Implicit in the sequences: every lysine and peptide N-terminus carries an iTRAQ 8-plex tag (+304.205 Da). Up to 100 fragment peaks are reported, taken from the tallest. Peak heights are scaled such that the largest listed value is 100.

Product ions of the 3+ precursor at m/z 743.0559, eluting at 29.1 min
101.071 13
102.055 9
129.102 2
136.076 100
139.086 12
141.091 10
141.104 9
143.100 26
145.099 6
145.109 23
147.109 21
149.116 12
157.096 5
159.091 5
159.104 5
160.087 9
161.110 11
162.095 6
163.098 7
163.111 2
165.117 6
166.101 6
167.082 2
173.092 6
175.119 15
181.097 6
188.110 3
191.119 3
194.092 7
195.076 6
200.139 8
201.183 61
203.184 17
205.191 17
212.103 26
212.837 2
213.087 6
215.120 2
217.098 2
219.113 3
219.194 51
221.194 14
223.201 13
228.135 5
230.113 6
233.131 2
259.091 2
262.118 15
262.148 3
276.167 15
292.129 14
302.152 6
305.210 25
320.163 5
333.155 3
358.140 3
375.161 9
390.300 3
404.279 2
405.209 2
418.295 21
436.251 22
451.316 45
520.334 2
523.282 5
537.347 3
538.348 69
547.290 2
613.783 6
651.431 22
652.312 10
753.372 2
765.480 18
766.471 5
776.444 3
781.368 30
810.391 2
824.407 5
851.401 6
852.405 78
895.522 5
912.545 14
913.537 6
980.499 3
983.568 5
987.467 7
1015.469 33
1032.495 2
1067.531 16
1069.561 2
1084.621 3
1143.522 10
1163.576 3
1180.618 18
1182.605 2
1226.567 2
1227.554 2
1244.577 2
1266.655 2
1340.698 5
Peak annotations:
451.32 y1 +K
538.35 y2 +S
651.43 y3 +L
765.48 y4 +N
912.55 y5 +F
983.57 y6 +A
1084.62 y7 +T
436.25 b1 +M
523.28 b2 +S
781.37 b4 +EE
852.41 b5 +A
1015.47 b6 +Y
1143.52 b7 +Q
1244.58 b8 +T
520.33 y2-H2O
895.52 y5-NH3
1226.57 b8-H2O
1227.55 b8-NH3
753.37 a4
824.41 a5
987.47 a6
333.16 AFN internal
101.07 imm(Q)
102.06 imm(E)
136.08 imm(Y)
305.21 tag ion
Candidate sequences:
  MSEEAYQTAFNLSK (0.99)
Chemical formula: C84[13C]14H155N23[15N]2O31S
Precursor mass error: +0.3 ppm
Backbone bonds with an ion: 12 of 13
Protein's organism: Acanthochromis polyacanthus
Measured neutral mass: 2226.146 Da
Residues whose order the peaks leave open: none
Probably mixed in: ISGLIYEETR/2 at m/z 742.92, with y1 175.12, y2 276.17, y3 405.21, y6 810.39, y8 980.50, y9 1067.53

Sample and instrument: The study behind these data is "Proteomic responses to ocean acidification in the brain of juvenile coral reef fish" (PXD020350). The material is from Acanthochromis polyacanthus. Sample conditions: material: whole brain; time: juvenile, 5 weeks old; extract: protein, tryptic peptides, SCX fractionated; mixed channels: control and elevated CO2 (short-term, long-term, inter-generational) for sensitive and tolerant parental phenotypes. The peptides result from digestion with trypsin. Mass spectrometer used: Q Exactive HF.